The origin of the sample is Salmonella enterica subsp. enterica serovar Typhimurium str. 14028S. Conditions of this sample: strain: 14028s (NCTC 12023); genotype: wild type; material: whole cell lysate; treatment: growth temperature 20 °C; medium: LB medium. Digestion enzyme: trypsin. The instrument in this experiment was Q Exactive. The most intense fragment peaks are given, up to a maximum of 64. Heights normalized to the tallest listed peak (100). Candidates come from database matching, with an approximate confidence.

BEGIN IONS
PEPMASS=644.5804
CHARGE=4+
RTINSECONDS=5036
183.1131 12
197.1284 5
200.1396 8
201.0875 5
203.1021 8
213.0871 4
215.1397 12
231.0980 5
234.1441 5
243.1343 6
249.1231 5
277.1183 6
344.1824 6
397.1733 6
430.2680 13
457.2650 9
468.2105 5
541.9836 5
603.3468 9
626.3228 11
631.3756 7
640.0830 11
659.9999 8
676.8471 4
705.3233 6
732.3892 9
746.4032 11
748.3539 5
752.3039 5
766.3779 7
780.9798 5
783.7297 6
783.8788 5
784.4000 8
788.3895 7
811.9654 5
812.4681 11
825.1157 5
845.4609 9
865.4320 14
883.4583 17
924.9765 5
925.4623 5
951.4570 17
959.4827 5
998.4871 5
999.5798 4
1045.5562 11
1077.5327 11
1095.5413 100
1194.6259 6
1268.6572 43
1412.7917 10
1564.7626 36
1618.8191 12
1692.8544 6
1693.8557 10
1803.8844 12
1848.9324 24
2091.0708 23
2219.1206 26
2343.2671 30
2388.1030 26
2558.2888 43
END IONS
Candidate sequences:
* QVEGALEGVKPDASVPDHDTELLR: confident
Mods: none; Chemical formula: C110H179N31O40; Calculated monoisotopic mass: 2574.2926 Da; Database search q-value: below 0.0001; Neutral mass: 2574.292 Da; Order not shown by the fragments: Q1-E3, G4-A5, G8-V9, P11-D12, A13-S14, T20-R24
Marked peaks: y(5) (631.3756) | y(6) (746.4032) | y(8) (998.4871) | y(9) (1095.5413) | y(10) (1194.6259) | y(12)++ (676.8471) | y(14) (1564.7626) | y(17) (1848.9324) | y(17)++ (924.9765) | y(18)+++ (659.9999) | y(19) (2091.0708) | y(21) (2219.1206) | b(9) (883.4583) | b(17) (1692.8544) | y(9)-H2O (1077.5327) | b(4)-NH3 (397.1733) | b(5)-NH3 (468.2105) | b(8)-H2O (766.3779) | b(9)-H2O (865.4320) | a(2) (200.1396) | precursor-H2O++++ (640.0830) | internal VP (197.1284) | internal PD (213.0871) | internal LE-CO (215.1397) | internal LE (243.1343) | internal TEL (344.1824) | internal TELL (457.2650) | b(17) M+1 (1693.8557)
Further peaks fit a co-eluting peptide: TENTRVSYPIYHIDNIVKPVSK, charge 4, m/z 644.10; its peaks: b(2) (231.0980) | y(2) (234.1441) | y(4) (430.2680) | b(7) (788.3895) | b(8) (951.4570) | y(9) (999.5798) | y(12) (1412.7917) | y(20) (2343.2671)